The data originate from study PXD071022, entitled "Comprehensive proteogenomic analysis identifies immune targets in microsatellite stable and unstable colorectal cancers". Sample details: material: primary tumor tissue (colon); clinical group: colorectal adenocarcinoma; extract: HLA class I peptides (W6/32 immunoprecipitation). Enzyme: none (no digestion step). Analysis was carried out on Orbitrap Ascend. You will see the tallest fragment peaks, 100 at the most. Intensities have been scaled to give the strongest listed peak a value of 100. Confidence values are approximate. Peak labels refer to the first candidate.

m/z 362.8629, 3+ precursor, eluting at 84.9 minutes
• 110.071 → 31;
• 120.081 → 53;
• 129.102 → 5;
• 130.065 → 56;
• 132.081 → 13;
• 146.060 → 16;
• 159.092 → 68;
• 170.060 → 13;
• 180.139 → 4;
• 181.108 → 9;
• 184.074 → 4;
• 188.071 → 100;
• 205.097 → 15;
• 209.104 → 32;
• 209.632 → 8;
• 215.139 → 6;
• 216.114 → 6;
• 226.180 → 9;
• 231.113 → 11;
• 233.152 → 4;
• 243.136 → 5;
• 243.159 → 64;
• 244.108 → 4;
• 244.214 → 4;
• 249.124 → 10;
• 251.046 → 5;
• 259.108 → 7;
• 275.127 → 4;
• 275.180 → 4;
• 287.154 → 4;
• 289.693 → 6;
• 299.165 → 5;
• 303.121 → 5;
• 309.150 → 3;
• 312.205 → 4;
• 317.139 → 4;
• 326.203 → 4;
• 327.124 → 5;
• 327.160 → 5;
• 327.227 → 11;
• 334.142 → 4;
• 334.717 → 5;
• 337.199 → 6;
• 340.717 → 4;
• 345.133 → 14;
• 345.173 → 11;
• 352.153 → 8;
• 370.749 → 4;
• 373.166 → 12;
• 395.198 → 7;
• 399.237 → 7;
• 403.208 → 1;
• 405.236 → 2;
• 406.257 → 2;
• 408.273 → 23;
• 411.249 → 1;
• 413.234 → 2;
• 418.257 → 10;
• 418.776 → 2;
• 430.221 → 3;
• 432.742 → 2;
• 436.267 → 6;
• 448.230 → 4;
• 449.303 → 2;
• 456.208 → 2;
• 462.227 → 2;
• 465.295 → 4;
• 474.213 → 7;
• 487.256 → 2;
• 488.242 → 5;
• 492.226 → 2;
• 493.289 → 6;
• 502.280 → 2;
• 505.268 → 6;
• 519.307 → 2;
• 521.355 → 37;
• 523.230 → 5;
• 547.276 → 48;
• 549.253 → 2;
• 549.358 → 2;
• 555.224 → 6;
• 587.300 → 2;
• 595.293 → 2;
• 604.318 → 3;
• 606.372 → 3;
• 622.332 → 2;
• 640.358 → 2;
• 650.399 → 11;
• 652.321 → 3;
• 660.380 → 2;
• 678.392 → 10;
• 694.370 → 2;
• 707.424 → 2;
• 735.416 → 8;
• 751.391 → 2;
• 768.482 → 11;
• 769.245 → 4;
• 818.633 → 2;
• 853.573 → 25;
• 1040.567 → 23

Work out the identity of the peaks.
205.10 y1, 209.10 b2, 337.20 b3, 436.27 b4, 549.36 b5, 275.18 b5^2, 678.39 b6, 413.23 b7^2, 244.11 y2-H2O, 418.26 b4-H2O, 209.63 b4-H2O^2, 660.38 b6-H2O, 432.74 b8-H2O^2, 181.11 a2, 408.27 a4, 521.36 a5, 650.40 a6, 334.14 EFG internal, 110.07 immonium H, 120.08 immonium F, 159.09 immonium W

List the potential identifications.
HAKVLEFGW, 99%

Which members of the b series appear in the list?
b2, b3, b4, b5, b6 and b7.